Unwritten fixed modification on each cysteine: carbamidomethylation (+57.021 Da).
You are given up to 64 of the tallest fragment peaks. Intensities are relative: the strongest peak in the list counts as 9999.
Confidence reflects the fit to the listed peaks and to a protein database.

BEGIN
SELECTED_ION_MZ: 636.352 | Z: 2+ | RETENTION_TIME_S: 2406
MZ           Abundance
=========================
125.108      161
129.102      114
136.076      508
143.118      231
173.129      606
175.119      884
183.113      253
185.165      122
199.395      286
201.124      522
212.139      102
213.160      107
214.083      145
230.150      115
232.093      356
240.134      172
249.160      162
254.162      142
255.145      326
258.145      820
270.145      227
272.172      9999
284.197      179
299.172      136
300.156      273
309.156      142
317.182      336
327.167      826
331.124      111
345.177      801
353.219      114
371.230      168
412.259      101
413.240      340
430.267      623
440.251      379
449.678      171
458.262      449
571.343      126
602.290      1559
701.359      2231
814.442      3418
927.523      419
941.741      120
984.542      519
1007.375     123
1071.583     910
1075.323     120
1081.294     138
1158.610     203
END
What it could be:
  LSSGILVSQDPR (confidence 99%)
Mods: none; Elemental formula: C54H94N16O19; Calculated mass: 1270.6881 Da; Intensity explained: 89%; Backbone bonds with an ion: 9 of 11; Measured neutral mass: 1270.689 Da
Explained peaks:
272.172 → y2
814.442 → y7
701.359 → y6
602.290 → y5
1071.583 → y10
175.119 → y1
327.167 → b4-H2O
258.145 → internal SGI
345.177 → b4
430.267 → a5
173.129 → a2
201.124 → b2
984.542 → y9
458.262 → b5
927.523 → y8
440.251 → b5-H2O
232.093 → internal SSG
317.182 → a4
255.145 → y2-NH3
183.113 → b2-H2O
270.145 → b3-H2O
1158.610 → y11
284.197 → internal GIL
240.134 → internal SGI-H2O
371.230 → internal SGIL
214.083 → internal SSG-H2O
254.162 → y2-H2O
571.343 → b6
185.165 → internal LV-CO
331.124 → internal SQD
213.160 → internal LV

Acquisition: Sample organism: Schistosoma mansoni. Sample conditions: material: esophageal fragment; time: adult, 45 days after mouse infection. The digesting enzyme was trypsin.